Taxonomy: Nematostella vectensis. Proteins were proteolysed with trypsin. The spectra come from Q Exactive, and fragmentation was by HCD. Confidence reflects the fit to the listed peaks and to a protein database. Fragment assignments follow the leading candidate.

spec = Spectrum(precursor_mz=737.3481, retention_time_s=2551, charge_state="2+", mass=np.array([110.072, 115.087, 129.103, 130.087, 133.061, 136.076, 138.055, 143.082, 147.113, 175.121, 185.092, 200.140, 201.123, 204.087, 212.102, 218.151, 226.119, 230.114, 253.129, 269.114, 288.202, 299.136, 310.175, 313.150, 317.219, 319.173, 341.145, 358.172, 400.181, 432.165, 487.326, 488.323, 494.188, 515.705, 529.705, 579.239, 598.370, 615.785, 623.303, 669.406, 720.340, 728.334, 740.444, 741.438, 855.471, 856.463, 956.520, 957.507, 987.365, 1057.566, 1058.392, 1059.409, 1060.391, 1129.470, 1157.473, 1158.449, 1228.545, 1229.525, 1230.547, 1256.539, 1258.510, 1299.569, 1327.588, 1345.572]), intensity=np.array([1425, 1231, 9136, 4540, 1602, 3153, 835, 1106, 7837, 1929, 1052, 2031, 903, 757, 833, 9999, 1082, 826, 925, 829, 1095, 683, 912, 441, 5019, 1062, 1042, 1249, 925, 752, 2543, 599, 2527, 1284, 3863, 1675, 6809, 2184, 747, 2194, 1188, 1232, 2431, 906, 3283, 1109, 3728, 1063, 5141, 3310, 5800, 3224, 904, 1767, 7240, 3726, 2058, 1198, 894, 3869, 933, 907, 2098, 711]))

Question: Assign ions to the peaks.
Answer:
- 147.113: y1
- 218.151: y2
- 317.219: y3
- 487.326: y5
- 432.165: b3
- 987.365: b8
- 494.188: b8^2
- 529.705: b9^2
- 1157.473: b10
- 579.239: b10^2
- 1256.539: b11
- 1327.588: b12
- 129.103: y1-18
- 130.087: y1-17
- 200.140: y2-18
- 201.123: y2-17
- 1129.470: a10
- 1228.545: a11
- 728.334: precursor-18^2
- 136.076: imm. Y

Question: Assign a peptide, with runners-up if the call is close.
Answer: C(cam)RDGYYGDAVVAK - high

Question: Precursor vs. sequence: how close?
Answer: The mass error is +6.7 ppm, as the calculated m/z is 737.3432.